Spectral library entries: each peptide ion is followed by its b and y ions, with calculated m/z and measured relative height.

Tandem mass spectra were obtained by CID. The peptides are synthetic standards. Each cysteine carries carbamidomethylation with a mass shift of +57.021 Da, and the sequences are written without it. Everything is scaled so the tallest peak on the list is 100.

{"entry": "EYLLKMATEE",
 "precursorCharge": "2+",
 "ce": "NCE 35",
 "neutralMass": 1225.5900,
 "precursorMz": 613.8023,
 "peaks": [[277.1030,7,"y2"],[293.1132,9,"b2"],[324.1918,1,"b5^2"],[378.1507,25,"y3"],[389.7120,1,"b6^2"],[406.1973,11,"b3"],[411.2073,1,"y7^2"],[425.2306,1,"b7^2"],[449.1878,6,"y4"],[467.7493,9,"y8^2"],[475.7544,1,"b8^2"],[519.2813,12,"b4"],[540.2757,12,"b9^2"],[549.2810,4,"y9^2"],[580.2283,35,"y5"],[647.3763,4,"b5"],[708.3232,100,"y6"],[778.4167,2,"b6"],[821.4073,36,"y7"],[849.4539,14,"b7"],[934.4914,23,"y8"],[950.5016,8,"b8"],[1079.5442,10,"b9"],[1097.5547,1,"y9"]]}

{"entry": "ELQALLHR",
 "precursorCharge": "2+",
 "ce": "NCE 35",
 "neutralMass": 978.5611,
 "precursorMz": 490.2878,
 "peaks": [[175.1190,16,"y1"],[243.1339,7,"b2"],[269.6766,1,"y4^2"],[305.1952,2,"y5^2"],[312.1779,50,"y2"],[369.2245,27,"y6^2"],[371.1925,9,"b3"],[403.2320,1,"b7^2"],[425.2619,100,"y3"],[425.7665,100,"y7^2"],[442.2296,10,"b4"],[538.3460,53,"y4"],[555.3137,11,"b5"],[609.3831,73,"y5"],[668.3978,9,"b6"],[737.4417,45,"y6"],[805.4567,16,"b7"],[850.5258,1,"y7"]]}

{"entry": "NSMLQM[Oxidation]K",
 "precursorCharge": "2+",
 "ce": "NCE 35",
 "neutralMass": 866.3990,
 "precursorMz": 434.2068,
 "peaks": [[147.1128,14,"y1"],[202.0822,38,"b2"],[268.1490,5,"y4^2"],[294.1482,15,"y2"],[333.1227,39,"b3"],[333.6693,15,"y5^2"],[377.1853,44,"y6^2"],[422.2068,34,"y3"],[446.2068,12,"b4"],[535.2908,87,"y4"],[574.2654,7,"b5"],[666.3314,100,"y5"],[721.3008,11,"b6"],[753.3633,8,"y6"]]}

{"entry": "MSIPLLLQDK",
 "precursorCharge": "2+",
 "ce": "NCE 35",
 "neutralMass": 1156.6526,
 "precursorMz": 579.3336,
 "peaks": [[219.0798,4,"b2"],[262.1397,1,"y2"],[332.1638,7,"b3"],[365.2289,1,"y6^2"],[390.1983,3,"y3"],[413.7553,12,"y7^2"],[429.2166,1,"b4"],[470.2973,16,"y8^2"],[503.2824,6,"y4"],[513.8134,1,"y9^2"],[542.3007,1,"b5"],[616.3665,3,"y5"],[655.3848,2,"b6"],[729.4505,2,"y6"],[768.4688,1,"b7"],[826.5033,100,"y7"],[896.5274,1,"b8"],[939.5873,7,"y8"],[1011.5543,1,"b9"],[1026.6194,4,"y9"]]}